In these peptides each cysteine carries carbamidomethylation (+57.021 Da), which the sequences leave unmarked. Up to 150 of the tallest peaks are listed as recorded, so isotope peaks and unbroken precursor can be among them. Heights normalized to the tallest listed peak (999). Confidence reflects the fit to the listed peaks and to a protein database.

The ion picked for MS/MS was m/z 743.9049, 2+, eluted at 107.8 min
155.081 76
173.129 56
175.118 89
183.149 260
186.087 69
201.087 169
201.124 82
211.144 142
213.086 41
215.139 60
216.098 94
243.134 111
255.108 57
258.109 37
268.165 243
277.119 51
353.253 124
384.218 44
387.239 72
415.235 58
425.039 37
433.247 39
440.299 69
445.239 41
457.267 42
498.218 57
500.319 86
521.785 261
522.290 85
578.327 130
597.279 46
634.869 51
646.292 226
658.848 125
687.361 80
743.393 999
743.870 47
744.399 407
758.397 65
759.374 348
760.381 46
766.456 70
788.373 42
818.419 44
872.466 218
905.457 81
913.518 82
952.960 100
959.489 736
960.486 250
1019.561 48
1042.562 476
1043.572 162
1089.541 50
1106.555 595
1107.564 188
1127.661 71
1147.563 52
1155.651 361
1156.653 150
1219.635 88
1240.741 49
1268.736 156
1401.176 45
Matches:
1. LGPLFSLLNENNR - 99%
Modified residues: none
Chemical formula: C66H107N19O20
Bond coverage: 8 of 12
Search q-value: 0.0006
Order not fixed by the main ion series: S6-L7, N9-N12
Annotation:
175.118 y_1 +R
646.292 y_5
759.374 y_6 +L
959.489 y_8 +SL
1106.555 y_9 +F
1219.635 y_10 +L
658.848 y_11++ +P
687.361 y_12++ +G
268.165 b_3 +LGP
415.235 int GPLF
760.381 y_6 M+1
960.486 y_8 M+1
1107.564 y_9 M+1

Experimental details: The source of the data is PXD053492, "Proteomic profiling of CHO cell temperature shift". Organism of origin: Cricetulus griseus. Recorded for this sample: strain: CHO-K1 (monoclonal antibody producing); material: cells; medium: SFM-II; treatment: 37 °C (no shift). The peptides result from digestion with trypsin. Mass spectrometer: Orbitrap Eclipse. Fragmentation method: HCD.